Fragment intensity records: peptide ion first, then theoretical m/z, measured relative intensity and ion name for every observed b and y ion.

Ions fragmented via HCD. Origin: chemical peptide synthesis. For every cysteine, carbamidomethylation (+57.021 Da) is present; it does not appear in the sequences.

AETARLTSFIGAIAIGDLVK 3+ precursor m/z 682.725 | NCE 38
147.113,"28" y1; 201.087,"16" b2; 246.181,"25" y2; 302.135,"2" b3; 359.265,"24" y3
415.722,"1" b8²⁺; 474.292,"13" y4; 489.256,"5" b9²⁺; 529.273,"10" b5; 531.314,"63" y5
545.798,"1" b10²⁺; 574.309,"8" b11²⁺; 609.828,"2" b12²⁺; 642.357,"7" b6; 644.398,"62" y6
715.435,"98" y7; 743.405,"9" b7; 828.519,"26" y8; 830.437,"37" b8; 899.556,"11" y9
950.531,"30" b19²⁺; 956.578,"45" y10; 977.505,"100" b9; 1069.662,"2" y11; 1090.589,"10" b10
1147.611,"25" b11; 1218.648,"42" b12; 1303.762,"2" y13

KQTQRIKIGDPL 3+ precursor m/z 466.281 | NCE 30
132.102,"4" y1; 229.155,"100" y2; 257.161,"3" b2; 344.182,"1" y3; 378.230,"1" b6²⁺
442.277,"4" b7²⁺; 498.819,"5" b8²⁺; 514.287,"2" y5; 527.330,"17" b9²⁺; 570.840,"18" y10²⁺
584.844,"67" b10²⁺; 633.370,"14" b11²⁺; 634.870,"26" y11²⁺; 642.368,"6" b5; 755.452,"4" b6
883.547,"2" b7

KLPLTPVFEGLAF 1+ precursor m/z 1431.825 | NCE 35
237.123,"7" y2; 242.186,"11" b2; 339.239,"9" b3; 452.323,"9" b4; 536.271,"7" y5
553.371,"57" b5; 650.424,"8" b6; 683.340,"18" y6; 749.492,"44" b7; 879.461,"100" y8
896.560,"25" b8; 980.509,"16" y9; 1025.603,"63" b9; 1082.625,"23" b10; 1190.646,"41" y11
1195.708,"45" b11; 1266.746,"32" b12

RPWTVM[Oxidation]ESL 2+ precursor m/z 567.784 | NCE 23
132.102,"31" y1; 219.134,"48" y2; 254.161,"19" b2; 348.177,"9" y3; 394.200,"19" b6²⁺
440.240,"13" b3; 458.721,"57" b7²⁺; 495.212,"18" y4; 502.237,"100" b8²⁺; 541.288,"9" b4
594.280,"4" y5; 640.357,"52" b5; 695.328,"3" y6; 787.392,"49" b6; 881.407,"6" y7
916.435,"80" b7; 1003.467,"47" b8

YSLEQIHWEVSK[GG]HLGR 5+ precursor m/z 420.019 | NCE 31
175.119,"15" y1; 232.140,"58" y2; 241.645,"38" y4²⁺; 242.145,"14" y5³⁺; 251.103,"29" b2
345.224,"71" y3; 362.714,"12" y5²⁺; 406.230,"40" y6²⁺; 454.906,"48" y10³⁺; 455.764,"25" y7²⁺
482.283,"100" y4; 492.600,"16" y11³⁺; 520.286,"19" y8²⁺; 535.287,"6" y12³⁺; 578.301,"36" y13³⁺
613.325,"64" y9²⁺; 615.995,"7" y14³⁺; 681.855,"63" y10²⁺; 724.421,"14" y5; 738.397,"19" y11²⁺
811.453,"26" y6; 910.522,"16" y7; 1039.564,"14" y8; 1225.644,"8" y9